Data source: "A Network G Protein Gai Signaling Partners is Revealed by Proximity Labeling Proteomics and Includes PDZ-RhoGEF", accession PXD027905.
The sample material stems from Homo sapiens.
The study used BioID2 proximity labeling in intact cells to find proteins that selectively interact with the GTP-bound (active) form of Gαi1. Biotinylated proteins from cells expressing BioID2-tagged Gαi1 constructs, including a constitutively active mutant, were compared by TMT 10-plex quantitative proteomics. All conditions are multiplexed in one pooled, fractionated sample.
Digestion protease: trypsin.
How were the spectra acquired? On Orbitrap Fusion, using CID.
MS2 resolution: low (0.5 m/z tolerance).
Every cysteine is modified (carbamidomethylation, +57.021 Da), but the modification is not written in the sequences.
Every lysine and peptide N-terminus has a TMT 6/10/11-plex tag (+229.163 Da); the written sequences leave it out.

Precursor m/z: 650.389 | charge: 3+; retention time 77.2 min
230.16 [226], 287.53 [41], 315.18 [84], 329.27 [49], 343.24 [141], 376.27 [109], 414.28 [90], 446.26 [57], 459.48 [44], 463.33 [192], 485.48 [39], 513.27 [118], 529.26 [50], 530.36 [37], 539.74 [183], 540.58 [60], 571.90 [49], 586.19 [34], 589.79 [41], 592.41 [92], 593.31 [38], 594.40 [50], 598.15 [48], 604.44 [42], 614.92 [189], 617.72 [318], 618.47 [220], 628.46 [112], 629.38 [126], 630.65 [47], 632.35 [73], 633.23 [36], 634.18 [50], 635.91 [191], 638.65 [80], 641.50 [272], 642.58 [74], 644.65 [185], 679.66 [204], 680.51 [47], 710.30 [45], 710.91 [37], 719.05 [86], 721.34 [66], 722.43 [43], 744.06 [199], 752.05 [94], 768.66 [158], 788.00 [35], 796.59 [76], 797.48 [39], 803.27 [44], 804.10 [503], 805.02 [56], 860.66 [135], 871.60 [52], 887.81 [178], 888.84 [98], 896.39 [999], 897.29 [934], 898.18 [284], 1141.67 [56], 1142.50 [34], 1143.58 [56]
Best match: IAVQTEKEESK
Match confidence: 99%
PTMs: only the fixed ones; Formula: C77[13C]12H152N17[15N]3O27; Calculated mass: 1948.1449 Da; Share of listed intensity explained: 37%; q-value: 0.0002; From protein: Inactive tyrosine-protein kinase PEAK1 (PEAK1, Q9H792); Protein's organism: Homo sapiens
Peak identities: 315.18 [a_1], 343.24 [b_1], 376.27 [y_1], 414.28 [b_2], 446.26 [y_2-NH3], 463.33 [y_2], 513.27 [b_3], 539.74 [y_5^2], 592.41 [y_3], 593.31 [y_3 isotope], 604.44 [y_6^2], 614.92 [b_7^2], 641.50 [b_4], 642.58 [b_4 isotope], 644.65 [precursor-H2O^3], 679.66 [b_8^2], 719.05 [y_8^2], 721.34 [y_4], 744.06 [b_9^2], 768.66 [y_9^2], 804.10 [y_10^2], 871.60 [b_6]